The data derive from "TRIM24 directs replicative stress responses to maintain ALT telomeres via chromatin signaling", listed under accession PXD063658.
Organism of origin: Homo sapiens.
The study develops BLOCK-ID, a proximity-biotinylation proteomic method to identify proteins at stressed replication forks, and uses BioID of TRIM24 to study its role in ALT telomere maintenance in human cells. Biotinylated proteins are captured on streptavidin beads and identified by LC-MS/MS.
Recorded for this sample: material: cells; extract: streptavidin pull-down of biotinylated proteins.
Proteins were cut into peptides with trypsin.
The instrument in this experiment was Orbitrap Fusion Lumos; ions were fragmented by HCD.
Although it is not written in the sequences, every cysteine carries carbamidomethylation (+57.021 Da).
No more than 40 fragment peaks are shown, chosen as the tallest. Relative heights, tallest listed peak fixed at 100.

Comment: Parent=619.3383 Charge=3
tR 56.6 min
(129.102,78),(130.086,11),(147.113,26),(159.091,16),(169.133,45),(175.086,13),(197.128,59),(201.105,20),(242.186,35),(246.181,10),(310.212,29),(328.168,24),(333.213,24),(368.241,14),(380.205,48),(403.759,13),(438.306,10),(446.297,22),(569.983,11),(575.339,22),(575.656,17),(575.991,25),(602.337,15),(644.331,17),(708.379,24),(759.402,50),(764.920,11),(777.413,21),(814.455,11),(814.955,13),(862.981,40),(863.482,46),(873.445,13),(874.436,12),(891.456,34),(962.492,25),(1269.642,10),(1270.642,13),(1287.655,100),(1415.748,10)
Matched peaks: y1 (147.113); y2 (246.181); y3 (333.213); y4 (446.297); y5 (575.339); y6 (777.413); y7 (891.456); y8 (962.492); y11 (1287.655); y11++ (644.331); y12 (1415.748); y12++ (708.379); y13++ (764.920); y14++ (814.455); y15++ (862.981); y15+++ (575.656); b3 (328.168); y1-H2O (129.102); y1-NH3 (130.086); y6-H2O (759.402); y6-H2O++ (380.205); y7-H2O (873.445); y7-NH3 (874.436); y11-H2O (1269.642); a2 (201.105); internal-PV-CO (169.133); internal-PV (197.128); internal-IK (242.186); internal-PVI (310.212); internal-PVIK (438.306); immonium W (159.091); y15+++ 13C (575.991); y14++ 13C (814.955); y15++ 13C (863.482); y11-H2O 13C (1270.642)
Proposed peptide: MPVIKPDIANW[Oxidation]ELSVK
Match probability: 90%
Also possible: none in contention
Molecular formula: C85H138N20O24S
Theoretical neutral mass: 1854.9914 Da
Cleavages seen: 13 of 15
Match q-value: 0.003
Measured neutral mass: 1854.993 Da